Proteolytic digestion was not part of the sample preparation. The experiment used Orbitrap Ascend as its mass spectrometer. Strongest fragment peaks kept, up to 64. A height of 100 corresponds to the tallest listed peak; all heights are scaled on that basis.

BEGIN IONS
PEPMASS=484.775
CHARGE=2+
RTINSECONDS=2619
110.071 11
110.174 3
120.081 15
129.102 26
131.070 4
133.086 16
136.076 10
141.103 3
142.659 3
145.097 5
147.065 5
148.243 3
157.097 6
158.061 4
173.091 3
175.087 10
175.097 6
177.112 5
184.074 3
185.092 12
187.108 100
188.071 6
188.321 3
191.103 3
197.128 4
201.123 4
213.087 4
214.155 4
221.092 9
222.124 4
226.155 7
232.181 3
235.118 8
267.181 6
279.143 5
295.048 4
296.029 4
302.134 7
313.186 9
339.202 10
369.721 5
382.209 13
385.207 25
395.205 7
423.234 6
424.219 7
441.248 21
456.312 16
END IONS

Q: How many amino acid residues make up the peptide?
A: Number of residues: 9.

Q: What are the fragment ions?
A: a2+ (157.097), b2+ (185.092), y2+ (187.108), y3+ (302.134), b3+ (313.186), b4-H2O+ (423.234), b4-NH3+ (424.219), b4+ (441.248)

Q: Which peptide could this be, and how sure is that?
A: SPKQILDPA [good, 95%]